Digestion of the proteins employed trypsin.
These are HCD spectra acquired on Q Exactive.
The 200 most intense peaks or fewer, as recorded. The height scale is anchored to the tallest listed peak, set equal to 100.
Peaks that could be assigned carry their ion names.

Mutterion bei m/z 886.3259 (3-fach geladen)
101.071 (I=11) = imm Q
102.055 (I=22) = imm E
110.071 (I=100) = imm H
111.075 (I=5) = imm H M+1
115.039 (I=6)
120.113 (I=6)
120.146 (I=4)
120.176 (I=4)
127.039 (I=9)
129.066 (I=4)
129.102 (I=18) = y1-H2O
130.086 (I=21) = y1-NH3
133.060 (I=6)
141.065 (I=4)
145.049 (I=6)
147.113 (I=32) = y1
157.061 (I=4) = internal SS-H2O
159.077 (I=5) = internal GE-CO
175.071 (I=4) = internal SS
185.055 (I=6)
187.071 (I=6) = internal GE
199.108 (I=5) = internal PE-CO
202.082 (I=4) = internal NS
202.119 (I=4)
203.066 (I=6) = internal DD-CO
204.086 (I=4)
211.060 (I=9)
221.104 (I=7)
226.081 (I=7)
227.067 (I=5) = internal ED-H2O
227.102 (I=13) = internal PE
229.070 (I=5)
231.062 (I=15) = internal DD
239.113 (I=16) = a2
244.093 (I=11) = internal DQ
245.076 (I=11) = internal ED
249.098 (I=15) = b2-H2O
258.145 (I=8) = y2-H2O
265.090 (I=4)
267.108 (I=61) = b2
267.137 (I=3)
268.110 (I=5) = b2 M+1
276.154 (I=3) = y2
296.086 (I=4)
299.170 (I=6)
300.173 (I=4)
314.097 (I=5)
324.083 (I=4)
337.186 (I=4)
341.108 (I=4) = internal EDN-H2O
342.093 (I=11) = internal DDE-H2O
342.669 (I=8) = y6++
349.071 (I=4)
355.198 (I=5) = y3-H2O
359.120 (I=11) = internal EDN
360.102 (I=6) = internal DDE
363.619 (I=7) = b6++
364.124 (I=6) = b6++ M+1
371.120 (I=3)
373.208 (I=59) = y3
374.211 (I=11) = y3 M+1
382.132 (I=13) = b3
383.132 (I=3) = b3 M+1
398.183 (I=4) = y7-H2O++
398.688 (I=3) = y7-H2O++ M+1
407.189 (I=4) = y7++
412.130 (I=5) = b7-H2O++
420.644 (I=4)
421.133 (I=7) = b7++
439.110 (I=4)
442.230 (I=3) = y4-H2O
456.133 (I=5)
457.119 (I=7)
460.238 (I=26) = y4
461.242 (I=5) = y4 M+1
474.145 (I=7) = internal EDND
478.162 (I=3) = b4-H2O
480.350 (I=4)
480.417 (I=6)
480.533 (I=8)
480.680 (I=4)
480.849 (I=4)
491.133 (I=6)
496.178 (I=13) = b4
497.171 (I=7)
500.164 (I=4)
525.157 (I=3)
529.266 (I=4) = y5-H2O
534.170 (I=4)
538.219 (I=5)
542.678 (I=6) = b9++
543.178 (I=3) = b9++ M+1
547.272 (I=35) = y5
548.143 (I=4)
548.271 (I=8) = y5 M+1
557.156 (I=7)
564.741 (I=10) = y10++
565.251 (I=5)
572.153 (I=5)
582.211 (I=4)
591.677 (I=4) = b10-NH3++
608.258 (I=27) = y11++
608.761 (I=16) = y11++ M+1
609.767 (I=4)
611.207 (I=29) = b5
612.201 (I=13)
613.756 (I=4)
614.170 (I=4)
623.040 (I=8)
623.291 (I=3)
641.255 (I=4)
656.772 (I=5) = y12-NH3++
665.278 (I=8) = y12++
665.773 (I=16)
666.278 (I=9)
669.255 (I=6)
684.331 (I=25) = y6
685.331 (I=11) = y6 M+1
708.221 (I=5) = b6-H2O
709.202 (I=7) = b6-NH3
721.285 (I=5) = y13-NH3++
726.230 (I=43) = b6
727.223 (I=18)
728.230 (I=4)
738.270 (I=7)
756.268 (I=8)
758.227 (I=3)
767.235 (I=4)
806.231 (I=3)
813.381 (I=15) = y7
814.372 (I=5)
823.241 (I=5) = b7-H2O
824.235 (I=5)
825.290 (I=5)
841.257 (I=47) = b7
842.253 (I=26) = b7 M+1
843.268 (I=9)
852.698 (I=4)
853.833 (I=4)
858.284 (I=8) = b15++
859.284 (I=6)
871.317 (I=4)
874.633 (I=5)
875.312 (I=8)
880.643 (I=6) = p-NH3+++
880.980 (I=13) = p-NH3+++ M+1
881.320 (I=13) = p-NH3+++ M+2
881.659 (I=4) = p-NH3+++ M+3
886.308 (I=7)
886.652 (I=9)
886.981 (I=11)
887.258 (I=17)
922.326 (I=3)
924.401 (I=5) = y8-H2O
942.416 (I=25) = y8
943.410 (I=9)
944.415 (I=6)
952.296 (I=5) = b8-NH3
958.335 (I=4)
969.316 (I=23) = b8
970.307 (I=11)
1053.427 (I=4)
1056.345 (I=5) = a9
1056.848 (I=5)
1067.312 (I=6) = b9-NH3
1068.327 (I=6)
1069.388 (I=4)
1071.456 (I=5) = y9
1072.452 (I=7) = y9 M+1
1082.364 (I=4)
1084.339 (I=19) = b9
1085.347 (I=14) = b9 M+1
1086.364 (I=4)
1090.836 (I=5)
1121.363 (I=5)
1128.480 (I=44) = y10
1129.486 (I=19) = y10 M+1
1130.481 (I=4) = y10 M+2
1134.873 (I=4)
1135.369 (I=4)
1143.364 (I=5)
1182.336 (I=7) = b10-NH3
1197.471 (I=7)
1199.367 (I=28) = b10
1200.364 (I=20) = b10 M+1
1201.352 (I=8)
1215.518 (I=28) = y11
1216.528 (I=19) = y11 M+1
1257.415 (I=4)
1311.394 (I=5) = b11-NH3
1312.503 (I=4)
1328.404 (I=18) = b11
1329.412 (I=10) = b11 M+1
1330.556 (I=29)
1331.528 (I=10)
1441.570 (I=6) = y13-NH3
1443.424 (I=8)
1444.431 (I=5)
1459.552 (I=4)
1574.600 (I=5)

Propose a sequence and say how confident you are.
HEDNDDDQDDENSGEEEHSSPEK - 99%

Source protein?
Chromosomal protein D1 (D1, P22058), residues 234 to 256.

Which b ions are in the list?
b2, b3, b4, b5, b6, b7, b8, b9, b10, b11 and b15.